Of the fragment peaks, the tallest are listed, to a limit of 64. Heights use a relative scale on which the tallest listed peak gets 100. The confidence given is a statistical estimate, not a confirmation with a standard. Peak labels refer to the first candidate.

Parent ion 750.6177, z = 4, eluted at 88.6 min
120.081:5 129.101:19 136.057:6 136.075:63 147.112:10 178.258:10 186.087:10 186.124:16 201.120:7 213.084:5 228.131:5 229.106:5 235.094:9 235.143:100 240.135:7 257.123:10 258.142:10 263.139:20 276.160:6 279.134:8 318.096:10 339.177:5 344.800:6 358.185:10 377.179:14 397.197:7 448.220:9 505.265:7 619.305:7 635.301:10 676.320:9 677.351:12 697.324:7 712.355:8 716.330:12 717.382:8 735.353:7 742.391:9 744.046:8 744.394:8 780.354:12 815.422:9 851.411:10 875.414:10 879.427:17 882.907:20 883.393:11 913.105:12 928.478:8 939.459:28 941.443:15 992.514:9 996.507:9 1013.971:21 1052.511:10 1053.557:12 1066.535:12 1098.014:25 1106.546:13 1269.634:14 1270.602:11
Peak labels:
m/z 147.11: y1 +K
m/z 780.35: y6
m/z 879.43: y7 +V
m/z 992.51: y8 +I
m/z 1106.55: y9 +N
m/z 1269.63: y10 +Y
m/z 635.30: y10++
m/z 1013.97: y17++
m/z 676.32: y17+++
m/z 1098.01: y19++ +PA
m/z 851.41: y23+++
m/z 913.11: y25+++ +NA
m/z 263.14: b2 +YV
m/z 377.18: b3 +N
m/z 448.22: b4 +A
m/z 129.10: y1-H2O
m/z 815.42: y7-CH4SO
m/z 1053.56: b11-NH3
m/z 1052.51: b20-NH3++
m/z 235.14: a2
m/z 186.09: int(NA)
m/z 186.12: int(GK)
m/z 228.13: int(NI)
m/z 257.12: int(NAA)
m/z 136.08: immonium Y
Peptide: YVNAATGKPAPMISDDVYNIVM(ox)ENKDK [0.90]
Formula: C130H207N33O44S2
Theoretical neutral mass: 2998.4416 Da
Precursor error: +0.0 ppm
Matched intensity: 58%
Cleavages seen: 11 of 26
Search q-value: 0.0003
Order not fixed by the main ion series: Y1-V2, A5-K8, P9-A10, P11-V17, M22-D26

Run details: Experimental condition: organism: Saccharomyces cerevisiae. Digestion enzyme: trypsin. Ion dissociation was performed by HCD.